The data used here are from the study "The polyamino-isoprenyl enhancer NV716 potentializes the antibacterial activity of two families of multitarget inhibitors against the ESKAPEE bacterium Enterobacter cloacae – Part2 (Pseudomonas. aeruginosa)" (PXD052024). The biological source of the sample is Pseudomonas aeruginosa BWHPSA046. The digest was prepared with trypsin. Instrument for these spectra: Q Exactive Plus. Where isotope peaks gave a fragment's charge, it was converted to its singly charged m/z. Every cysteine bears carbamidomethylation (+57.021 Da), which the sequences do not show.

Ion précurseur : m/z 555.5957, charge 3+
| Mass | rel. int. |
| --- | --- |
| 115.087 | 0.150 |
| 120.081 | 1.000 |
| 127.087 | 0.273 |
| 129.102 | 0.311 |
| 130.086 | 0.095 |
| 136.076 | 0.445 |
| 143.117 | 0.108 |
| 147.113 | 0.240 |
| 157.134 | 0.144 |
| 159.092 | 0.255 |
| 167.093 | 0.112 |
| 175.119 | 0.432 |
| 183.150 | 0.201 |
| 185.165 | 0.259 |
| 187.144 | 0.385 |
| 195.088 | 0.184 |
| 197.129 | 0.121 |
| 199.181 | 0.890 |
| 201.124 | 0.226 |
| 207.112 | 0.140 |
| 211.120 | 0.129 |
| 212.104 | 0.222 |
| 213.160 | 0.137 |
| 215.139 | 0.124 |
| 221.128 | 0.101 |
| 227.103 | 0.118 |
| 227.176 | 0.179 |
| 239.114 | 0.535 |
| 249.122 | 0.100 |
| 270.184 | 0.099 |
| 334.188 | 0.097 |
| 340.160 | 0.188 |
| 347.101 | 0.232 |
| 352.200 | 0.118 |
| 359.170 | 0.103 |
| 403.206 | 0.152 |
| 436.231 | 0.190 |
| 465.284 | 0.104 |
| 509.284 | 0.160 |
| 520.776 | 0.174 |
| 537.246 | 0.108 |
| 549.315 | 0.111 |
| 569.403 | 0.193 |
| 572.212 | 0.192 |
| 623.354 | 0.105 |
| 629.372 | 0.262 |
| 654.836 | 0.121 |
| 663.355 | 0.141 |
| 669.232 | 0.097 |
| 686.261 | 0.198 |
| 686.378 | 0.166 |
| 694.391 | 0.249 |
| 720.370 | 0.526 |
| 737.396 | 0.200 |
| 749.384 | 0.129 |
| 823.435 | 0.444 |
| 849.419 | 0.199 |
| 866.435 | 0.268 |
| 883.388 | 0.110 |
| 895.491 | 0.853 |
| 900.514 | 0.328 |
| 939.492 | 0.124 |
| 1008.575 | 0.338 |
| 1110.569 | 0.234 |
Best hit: CDAPQNLEDLYK[Carbamyl]R, probable, 90%
Formula: C69H109N21O25S | Monoisotopic mass: 1663.7624 Da | Bond coverage: 7 of 12 | Protein match: Glutamyl-tRNA(Gln) amidotransferase subunit A (gatA, Q9HVT8) | Position in protein: 331-343 | Measured neutral mass: 1663.765 Da | Order not fixed by the main ion series: C1-A3, P4-Q5, D9-L10, Y11-K12
Annotation: y5-17 = 720.37, imm Y = 136.08, y1 = 175.12, y6 = 866.44, b3 = 347.10, y5 = 737.40, y6-17 = 849.42, b6 = 686.26, b5 = 572.21, y3 = 509.28, b6-17 = 669.23